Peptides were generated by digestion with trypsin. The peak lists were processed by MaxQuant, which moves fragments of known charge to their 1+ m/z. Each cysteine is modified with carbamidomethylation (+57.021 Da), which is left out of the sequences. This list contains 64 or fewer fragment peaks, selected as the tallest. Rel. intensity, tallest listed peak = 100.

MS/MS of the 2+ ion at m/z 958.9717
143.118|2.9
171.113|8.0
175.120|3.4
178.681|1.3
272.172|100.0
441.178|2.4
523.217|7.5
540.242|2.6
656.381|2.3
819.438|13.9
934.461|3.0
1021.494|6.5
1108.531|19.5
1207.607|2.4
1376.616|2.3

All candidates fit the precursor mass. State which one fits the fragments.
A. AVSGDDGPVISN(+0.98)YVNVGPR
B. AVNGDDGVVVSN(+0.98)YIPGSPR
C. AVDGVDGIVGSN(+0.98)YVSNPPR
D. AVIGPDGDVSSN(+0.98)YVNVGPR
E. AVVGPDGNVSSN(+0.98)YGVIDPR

Answer: E

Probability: 99%
Annotation:
- 143.118: a2
- 171.113: b2
- 175.120: y1
- 272.172: y2
- 656.381: y6
- 819.438: y7
- 934.461: y8
- 1021.494: y9
- 1108.531: y10
- 1207.607: y11